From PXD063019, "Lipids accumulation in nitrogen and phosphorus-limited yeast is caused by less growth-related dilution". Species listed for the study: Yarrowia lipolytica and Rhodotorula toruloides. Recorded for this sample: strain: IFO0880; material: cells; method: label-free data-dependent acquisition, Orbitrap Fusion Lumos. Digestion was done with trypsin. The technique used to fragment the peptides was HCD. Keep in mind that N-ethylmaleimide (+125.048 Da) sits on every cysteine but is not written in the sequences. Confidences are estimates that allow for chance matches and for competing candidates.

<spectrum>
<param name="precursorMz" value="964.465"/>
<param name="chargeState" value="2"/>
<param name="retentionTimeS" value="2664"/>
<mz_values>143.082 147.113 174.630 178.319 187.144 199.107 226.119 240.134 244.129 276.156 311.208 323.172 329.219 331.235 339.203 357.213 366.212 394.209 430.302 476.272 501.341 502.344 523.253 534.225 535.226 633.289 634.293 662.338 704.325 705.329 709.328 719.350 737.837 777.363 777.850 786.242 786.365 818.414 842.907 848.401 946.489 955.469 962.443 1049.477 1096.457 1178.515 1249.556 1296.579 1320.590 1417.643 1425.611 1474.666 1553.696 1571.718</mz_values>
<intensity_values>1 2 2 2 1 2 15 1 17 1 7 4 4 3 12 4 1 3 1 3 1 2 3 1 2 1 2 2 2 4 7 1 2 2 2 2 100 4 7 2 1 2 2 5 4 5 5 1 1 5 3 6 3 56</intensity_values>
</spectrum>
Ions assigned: 147.11 [y1 +K], 276.16 [y2 +E], 476.27 [y4 +SL], 662.34 [y6 +AD], 848.40 [y8 +GE], 962.44 [y9 +N], 1049.48 [y10 +S], 1178.52 [y11 +E], 1249.56 [y12 +A], 1320.59 [y13 +A], 1417.64 [y14 +P], 709.33 [y14^2+], 1474.67 [y15 +G], 737.84 [y15^2+], 1571.72 [y16 +P], 786.37 [y16^2+], 842.91 [y17^2+ +I], 143.08 [b2 +AA], 244.13 [b3 +T], 357.21 [b4 +I], 1553.70 [y16-H2O], 777.36 [y16-H2O^2+], 777.85 [y16-NH3^2+], 226.12 [b3-H2O], 339.20 [b4-H2O], 329.22 [a4], 955.47 [precursor-H2O^2+], 240.13 [int. PAA], 323.17 [int. PGPA], 394.21 [int. PGPAA], 523.25 [int. PGPAAE]
Likeliest peptide: AATIPGPAAESNGEADSLEK
Probability: 0.99
Molecular formula: C80H130N22O33
Theoretical neutral mass: 1926.9171 Da
Intensity explained: 85%
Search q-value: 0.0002
Species: Rhodotorula toruloides
Measured neutral mass: 1926.915 Da
Stretches of unproven order: G13-E14, A15-D16, S17-L18